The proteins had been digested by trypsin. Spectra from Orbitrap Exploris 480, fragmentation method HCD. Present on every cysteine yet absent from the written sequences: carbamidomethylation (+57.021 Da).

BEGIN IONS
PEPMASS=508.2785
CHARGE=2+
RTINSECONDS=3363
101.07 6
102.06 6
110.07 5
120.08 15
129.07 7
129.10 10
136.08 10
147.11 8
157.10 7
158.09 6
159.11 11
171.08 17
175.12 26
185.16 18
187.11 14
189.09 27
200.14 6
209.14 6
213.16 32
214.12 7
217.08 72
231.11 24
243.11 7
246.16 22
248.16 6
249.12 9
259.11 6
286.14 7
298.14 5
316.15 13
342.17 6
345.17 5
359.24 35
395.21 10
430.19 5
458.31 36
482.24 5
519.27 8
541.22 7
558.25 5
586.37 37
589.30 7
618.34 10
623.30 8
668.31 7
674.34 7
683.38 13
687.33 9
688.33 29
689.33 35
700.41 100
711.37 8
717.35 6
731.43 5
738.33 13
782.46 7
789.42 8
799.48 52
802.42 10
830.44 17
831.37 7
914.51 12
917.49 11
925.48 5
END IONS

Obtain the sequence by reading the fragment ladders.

A precursor at m/z 508.2785 with charge 2+ means a neutral mass of 1014.542 Da.

Series: y; read from: C-terminus; start: water plus a proton (19.018):
y1 175.12: +156.10 = R
y2 246.16: +71.04 = A
y3 359.24: +113.08 = L/I
y4 458.31: +99.07 = V
y5 586.37: +128.06 = Q
y6 700.41: +114.04 = N
y7 799.48: +99.07 = V
y8 914.51: +115.03 = D
From the last y ion to the intact peptide (MH+): 101.04 = T

The b series goes from the N-terminus, and its starting value is a proton (1.007):
b2 217.08: +216.07 = a gap that could be D + T, or E + S
b3 316.15: +99.07 = V
b4 430.19: +114.04 = N
b5 558.25: +128.06 = Q

Answer: the peptide is TDVNQVLAR, with calculated mass 1014.546 Da. Caveat: nothing in these steps tells L from I.

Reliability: almost certain
Ion assignments:
- 700.41: y6+
- 217.08: b2+
- 799.48: y7+
- 586.37: y5+
- 458.31: y4+
- 359.24: y3+
- 213.16: int VL
- 189.09: a2+
- 175.12: y1+
- 246.16: y2+
- 185.16: int VL-CO
- 683.38: y6-NH3+
- 316.15: b3+
- 914.51: y8+
- 214.12: int VN
- 243.11: int NQ
- 782.46: y7-NH3+
- 541.22: b5-NH3+
- 158.09: y1-NH3+
- 101.07: immonium Q
- 430.19: b4+
- 298.14: b3-H2O+
- 558.25: b5+